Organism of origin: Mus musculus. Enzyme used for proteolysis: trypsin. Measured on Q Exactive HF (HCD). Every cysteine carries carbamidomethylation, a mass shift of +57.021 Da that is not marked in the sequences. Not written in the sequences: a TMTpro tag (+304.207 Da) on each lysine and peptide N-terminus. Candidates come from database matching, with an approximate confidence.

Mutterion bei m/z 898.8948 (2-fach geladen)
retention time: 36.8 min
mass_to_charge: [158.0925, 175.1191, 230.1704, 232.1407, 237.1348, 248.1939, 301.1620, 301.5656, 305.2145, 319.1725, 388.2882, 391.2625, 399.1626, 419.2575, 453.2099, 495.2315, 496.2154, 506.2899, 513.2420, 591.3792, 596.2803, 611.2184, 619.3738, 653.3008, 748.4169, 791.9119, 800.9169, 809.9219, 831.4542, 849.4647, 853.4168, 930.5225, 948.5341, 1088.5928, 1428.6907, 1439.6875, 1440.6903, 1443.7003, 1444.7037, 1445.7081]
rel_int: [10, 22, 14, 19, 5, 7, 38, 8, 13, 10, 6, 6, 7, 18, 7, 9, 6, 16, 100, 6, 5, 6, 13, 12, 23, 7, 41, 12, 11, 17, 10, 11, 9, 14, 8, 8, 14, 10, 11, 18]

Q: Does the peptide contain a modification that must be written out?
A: Yes, the following: phosphorylation on T8 and phosphorylation on S11.

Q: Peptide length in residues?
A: Its length is 13 residues.

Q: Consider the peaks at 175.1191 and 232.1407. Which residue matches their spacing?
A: The spacing of 57.0216 matches glycine (G), whose residue mass is 57.0215.

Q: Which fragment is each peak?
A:
- y1 +R, 175.1191
- y2 +G, 232.1407
- y5 +PDS(ph), 611.2184
- b1 +N, 419.2575
- b2 +S, 506.2899
- b3 +L, 619.3738
- b4 +E, 748.4169
- b5 +T, 849.4647
- b6 +V, 948.5341
- y1-NH3, 158.0925
- y3-H3PO4, 301.1620
- y5-H3PO4, 513.2420
- b5-H2O, 831.4542
- b6-H2O, 930.5225
- b8-H3PO4, 1088.5928
- a1, 391.2625
- a3, 591.3792
- whole tag, 305.2145

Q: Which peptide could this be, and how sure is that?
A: {"NSLETVGT(ph)PDS(ph)GR": "99%"}

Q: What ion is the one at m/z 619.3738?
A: The ion at m/z 619.3738 is b3, corresponding to the first 3 residues (NSL), charge 1+.

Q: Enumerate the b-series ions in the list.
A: b1, b2, b3, b4, b5 and b6.

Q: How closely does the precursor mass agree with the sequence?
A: From the calculated m/z, 898.8930, an error of +2.0 ppm follows.